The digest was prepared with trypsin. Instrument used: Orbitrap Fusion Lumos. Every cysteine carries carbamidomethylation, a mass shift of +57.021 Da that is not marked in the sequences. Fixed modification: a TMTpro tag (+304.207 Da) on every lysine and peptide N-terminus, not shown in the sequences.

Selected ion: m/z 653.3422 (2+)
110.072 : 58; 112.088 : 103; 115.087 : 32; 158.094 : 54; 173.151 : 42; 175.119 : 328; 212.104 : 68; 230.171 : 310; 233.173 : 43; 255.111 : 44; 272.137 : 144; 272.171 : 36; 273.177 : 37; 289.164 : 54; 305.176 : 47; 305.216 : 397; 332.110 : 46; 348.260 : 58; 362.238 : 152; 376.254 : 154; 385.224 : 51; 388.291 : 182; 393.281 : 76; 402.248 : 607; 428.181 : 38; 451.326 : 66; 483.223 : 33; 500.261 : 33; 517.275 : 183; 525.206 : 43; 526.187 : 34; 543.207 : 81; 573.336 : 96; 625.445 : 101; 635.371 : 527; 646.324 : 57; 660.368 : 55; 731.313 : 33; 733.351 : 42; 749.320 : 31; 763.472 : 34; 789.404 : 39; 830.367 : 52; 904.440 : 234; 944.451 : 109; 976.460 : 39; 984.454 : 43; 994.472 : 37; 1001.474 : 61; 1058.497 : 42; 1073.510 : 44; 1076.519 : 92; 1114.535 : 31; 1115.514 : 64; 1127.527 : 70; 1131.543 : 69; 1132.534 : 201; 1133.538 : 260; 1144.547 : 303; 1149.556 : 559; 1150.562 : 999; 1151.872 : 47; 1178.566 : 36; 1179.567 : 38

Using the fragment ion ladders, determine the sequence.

The precursor m/z of 653.3422 at charge 2+ translates to a neutral mass of 1304.670 Da.

y-ion ladder, read starting at the C-terminus, from H2O plus a proton (19.018):
y1 175.119: +156.101 = R
y2 289.164: +114.045 = N
y3 402.248: +113.084 = L/I
y4 517.275: +115.027 = D
y5 646.324: +129.049 = E
y6 733.351: +87.027 = S
y8 944.451: +211.100 = perhaps N + P (order unknown)
Going from the last y ion to the whole peptide (MH+): 361.23 = G with the terminal +304.21

b ladder as read from the N-terminus, with a proton (1.007) as the base:
b1 362.238: +361.231 = G with the terminal +304.21
b3 573.336: +211.098 = perhaps N + P (order unknown)
b4 660.368: +87.032 = S
b5 789.404: +129.036 = E
b6 904.440: +115.036 = D
Remaining mass between the last b ion and MH+ - H2O: 383.23 = a gap that this step does not resolve

The steps fix G<211.098>SEDLNR, where a mass stands for residues that they leave open. Each L may be isoleucine.

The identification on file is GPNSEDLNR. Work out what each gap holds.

211.098 Da is PN, whose residues add up to 211.096.
Peptide mass: 1304.665 Da (calculated).

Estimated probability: 0.99
Fragment ions: 402.248 y3, 305.216 cleaved tag, 175.119 y1, 904.440 b6, 517.275 y4, 362.238 b1, 272.137 y2-NH3, 944.451 y8, 112.088 imm(R-NH3), 573.336 b3, 543.207 int. PNSED, 646.324 y5, 660.368 b4, 158.094 y1-NH3, 289.164 y2, 830.367 y7-NH3, 385.224 y3-NH3, 332.110 int. SED, 733.351 y6, 789.404 b5, 428.181 int. PNSE, 1114.535 b8-NH3